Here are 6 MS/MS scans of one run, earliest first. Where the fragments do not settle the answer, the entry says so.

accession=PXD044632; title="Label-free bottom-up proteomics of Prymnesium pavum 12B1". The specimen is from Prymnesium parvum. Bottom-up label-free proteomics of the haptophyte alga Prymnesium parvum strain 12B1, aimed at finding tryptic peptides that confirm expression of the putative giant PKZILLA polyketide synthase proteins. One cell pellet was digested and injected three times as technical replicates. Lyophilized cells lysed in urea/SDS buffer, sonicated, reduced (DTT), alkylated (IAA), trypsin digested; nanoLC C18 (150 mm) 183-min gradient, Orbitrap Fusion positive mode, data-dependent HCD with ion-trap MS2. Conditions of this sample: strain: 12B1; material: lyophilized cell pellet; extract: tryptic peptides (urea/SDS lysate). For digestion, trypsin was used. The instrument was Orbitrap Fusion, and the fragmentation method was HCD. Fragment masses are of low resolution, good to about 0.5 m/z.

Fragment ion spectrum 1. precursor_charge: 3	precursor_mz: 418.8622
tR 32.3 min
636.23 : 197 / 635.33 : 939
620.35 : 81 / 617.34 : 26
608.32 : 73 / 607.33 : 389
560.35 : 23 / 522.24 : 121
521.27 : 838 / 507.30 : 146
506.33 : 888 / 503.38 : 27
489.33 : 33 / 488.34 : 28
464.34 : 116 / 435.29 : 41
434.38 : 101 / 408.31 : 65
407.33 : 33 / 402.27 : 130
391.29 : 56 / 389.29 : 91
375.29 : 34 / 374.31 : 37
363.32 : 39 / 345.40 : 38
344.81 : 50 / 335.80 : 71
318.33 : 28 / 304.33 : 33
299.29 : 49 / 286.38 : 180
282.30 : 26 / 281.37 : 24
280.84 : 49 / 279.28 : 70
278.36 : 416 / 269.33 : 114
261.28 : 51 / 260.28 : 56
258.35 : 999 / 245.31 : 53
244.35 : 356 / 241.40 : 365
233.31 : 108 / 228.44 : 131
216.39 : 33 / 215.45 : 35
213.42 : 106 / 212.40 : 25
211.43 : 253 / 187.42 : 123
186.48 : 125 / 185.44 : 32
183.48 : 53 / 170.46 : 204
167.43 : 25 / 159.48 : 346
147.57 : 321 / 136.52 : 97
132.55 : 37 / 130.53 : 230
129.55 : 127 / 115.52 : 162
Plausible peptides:
  ARYDEVGGEMK, 99%
Modified residues: none
Error: -5.0 ppm
Source protein: Tr-type G domain-containing protein (AB1Y20_019518, A0AB34JRC3)
Protein positions: 175-185
Protein's organism: Prymnesium parvum
Explained peaks:
b2: 228.44
y2: 278.36
b5++: 318.33
a3: 363.32
b3-NH3: 374.31
b3: 391.29
y3: 407.33
y4: 464.34
b4-H2O: 488.34
b4: 506.33
b4 13C: 507.30
y5: 521.27
y5 13C: 522.24
y6: 620.35
b5: 635.33
b5 13C: 636.23

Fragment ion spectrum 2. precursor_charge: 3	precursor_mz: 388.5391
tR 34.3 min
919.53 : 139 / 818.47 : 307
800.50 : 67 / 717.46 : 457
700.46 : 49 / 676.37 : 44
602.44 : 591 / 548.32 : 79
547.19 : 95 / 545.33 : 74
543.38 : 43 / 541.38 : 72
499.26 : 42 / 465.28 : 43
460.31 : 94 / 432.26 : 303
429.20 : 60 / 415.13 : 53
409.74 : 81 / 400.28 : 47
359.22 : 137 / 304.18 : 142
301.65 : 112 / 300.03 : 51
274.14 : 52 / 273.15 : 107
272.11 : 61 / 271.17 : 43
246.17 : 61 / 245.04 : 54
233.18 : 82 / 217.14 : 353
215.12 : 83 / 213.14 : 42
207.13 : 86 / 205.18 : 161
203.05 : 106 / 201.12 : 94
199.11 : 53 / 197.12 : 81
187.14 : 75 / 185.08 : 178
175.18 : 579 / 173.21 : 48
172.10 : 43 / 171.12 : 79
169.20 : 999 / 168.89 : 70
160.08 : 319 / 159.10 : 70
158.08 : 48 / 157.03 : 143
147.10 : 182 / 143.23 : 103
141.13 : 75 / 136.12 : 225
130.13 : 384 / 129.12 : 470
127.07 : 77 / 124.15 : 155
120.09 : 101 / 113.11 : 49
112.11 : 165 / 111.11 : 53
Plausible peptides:
  LMTTDGLKER, 99%
Modified residues: none
Error: -5.3 ppm
Source protein: Sugar phosphate transporter domain-containing protein (AB1Y20_005503, A0AB34J6Q9)
Protein positions: 198-207
Protein's organism: Prymnesium parvum
Explained peaks:
y1: 175.18
a2: 217.14
b2: 245.04
y2: 304.18
y6++: 359.22
y7++: 409.74
b4-H2O: 429.20
y3: 432.26
y8++: 460.31
y4: 545.33
y5: 602.44
y6: 717.46
y7-H2O: 800.50
y7: 818.47
y8: 919.53

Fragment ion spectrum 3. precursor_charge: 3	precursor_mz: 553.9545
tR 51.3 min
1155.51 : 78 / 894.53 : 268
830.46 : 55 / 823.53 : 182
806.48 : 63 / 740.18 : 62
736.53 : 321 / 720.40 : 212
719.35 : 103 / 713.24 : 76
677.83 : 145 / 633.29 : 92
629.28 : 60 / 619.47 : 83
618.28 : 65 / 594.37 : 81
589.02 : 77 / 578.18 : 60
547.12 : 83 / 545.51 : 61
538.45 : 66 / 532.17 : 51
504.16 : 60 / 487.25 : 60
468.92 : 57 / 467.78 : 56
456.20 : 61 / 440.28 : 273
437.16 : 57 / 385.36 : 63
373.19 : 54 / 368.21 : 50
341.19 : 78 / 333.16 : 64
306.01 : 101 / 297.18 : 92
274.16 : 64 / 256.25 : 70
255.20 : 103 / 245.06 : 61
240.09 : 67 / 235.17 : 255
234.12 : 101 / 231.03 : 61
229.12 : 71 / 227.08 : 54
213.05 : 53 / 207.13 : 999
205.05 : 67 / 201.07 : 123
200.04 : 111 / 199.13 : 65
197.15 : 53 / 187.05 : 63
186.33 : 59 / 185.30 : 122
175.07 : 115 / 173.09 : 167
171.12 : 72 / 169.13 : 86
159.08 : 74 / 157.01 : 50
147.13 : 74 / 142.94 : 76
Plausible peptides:
  SFAAQNFASPAKPAPR, 99%
Modified residues: none
Error: -6.8 ppm
Source protein: Proteophosphoglycan ppg4 (AB1Y20_007543, A0AB34IXA5)
Protein positions: 132-147
Protein's organism: Prymnesium parvum
Explained peaks:
y1: 175.07
a2: 207.13
b2: 235.17
y2-NH3: 255.20
b3: 306.01
y4: 440.28
b5-H2O: 487.25
b11++: 547.12
b6: 619.47
y12-H2O++: 633.29
y13++: 677.83
y7-NH3: 719.35
y7: 736.53
y8: 823.53
y9: 894.53
y11: 1155.51

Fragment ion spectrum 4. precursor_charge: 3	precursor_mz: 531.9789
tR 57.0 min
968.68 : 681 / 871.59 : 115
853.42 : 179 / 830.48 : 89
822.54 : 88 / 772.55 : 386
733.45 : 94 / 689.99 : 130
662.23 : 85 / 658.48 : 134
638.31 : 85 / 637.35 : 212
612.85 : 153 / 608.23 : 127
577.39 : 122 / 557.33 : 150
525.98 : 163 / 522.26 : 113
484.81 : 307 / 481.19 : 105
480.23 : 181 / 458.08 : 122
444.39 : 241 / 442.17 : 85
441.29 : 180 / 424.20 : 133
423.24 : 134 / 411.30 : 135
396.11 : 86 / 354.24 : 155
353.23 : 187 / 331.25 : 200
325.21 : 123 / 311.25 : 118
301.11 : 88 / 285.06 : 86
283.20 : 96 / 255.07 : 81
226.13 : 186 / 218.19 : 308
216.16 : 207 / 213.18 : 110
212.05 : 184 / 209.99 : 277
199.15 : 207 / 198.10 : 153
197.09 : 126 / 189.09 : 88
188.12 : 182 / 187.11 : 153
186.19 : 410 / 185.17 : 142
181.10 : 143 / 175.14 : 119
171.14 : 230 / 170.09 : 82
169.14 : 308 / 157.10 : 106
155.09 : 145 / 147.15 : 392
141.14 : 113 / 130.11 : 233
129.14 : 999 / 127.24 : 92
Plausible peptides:
  QSGPAGKPVNTLLLAK, 99%
Modified residues: none
Error: -6.3 ppm
Source protein: Succinate--CoA ligase [ADP-forming] subunit beta, mitochondrial (AB1Y20_012621, A0AB34IL53)
Protein positions: 109-124
Protein's organism: Prymnesium parvum
Explained peaks:
y1-H2O: 129.14
y1: 147.15
a2: 188.12
b2-H2O: 198.10
b2-NH3: 199.15
b2: 216.16
y2: 218.19
y3: 331.25
b4-NH3 or b8-H2O++: 353.23
b5-H2O: 423.24
b5: 441.29
y4: 444.39
b6-H2O: 480.23
y9++: 484.81
y5: 557.33
y11++: 577.39
y12++: 612.85
y6: 658.48
y14++: 689.99
y15++: 733.45
y7: 772.55
b9: 822.54
y8: 871.59
y9: 968.68

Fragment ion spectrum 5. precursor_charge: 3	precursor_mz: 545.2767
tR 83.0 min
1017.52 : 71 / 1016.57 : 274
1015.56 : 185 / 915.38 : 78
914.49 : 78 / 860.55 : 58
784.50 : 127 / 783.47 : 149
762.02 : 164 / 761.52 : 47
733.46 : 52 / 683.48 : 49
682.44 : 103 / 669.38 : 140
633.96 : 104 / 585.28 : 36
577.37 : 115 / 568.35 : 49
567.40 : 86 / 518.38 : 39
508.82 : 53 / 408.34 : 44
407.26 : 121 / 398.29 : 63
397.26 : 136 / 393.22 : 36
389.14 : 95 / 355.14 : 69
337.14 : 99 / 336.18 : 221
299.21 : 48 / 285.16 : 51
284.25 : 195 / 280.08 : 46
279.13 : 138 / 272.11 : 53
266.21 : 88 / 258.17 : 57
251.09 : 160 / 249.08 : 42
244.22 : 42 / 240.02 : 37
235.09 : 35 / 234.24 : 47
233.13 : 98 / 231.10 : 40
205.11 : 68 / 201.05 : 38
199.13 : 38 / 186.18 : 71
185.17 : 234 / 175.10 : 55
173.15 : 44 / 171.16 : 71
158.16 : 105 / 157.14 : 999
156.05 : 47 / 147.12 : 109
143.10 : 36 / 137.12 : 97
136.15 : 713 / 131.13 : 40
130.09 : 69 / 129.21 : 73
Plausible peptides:
  ALYDGVTMTDAVLHK, 99%
Modified residues: none
Error: -6.0 ppm
Source protein: GrpE protein homolog (AB1Y20_010577, A0AB34IRG5)
Protein positions: 170-184
Protein's organism: Prymnesium parvum
Explained peaks:
y1-H2O: 129.21
immonium Y: 136.15
y1: 147.12
a2: 157.14
b2: 185.17
y3++: 199.13
y2-H2O: 266.21
y2: 284.25
y3: 397.26
y5: 567.40
y11-H2O++: 577.37
y6: 682.44
y6 13C: 683.48
y7: 783.47
y8: 914.49
y9: 1015.56

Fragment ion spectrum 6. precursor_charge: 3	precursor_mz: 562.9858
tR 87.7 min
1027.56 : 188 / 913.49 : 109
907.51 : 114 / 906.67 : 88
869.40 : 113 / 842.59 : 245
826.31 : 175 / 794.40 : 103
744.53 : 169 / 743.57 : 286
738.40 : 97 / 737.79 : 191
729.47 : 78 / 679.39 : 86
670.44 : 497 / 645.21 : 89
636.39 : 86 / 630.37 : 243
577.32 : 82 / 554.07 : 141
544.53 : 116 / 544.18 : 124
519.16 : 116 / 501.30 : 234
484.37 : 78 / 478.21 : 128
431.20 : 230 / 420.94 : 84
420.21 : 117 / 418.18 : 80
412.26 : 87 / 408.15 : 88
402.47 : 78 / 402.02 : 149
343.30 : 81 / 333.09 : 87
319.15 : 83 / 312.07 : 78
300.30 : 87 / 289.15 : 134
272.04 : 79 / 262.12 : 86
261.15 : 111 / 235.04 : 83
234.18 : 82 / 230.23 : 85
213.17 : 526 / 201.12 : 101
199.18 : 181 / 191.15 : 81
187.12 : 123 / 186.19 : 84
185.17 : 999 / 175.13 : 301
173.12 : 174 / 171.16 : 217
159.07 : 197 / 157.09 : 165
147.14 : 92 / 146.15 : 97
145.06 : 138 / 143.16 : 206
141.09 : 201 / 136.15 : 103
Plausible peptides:
  VLGEGGFGQVIEVVKR, 60%
  VLGEGGFGQVLEVVKR, 35%
The I/L forms fit the peaks equally well.
Explained peaks under the best match:
y1-H2O: 157.09
y1: 175.13
a2: 185.17
b2: 213.17
y3: 402.47
y4-NH3: 484.37
y4: 501.30
y5: 630.37
y12++: 645.21
y14++: 738.40
y6: 743.57
y6 13C: 744.53
y15++: 794.40
y7: 842.59
y9: 1027.56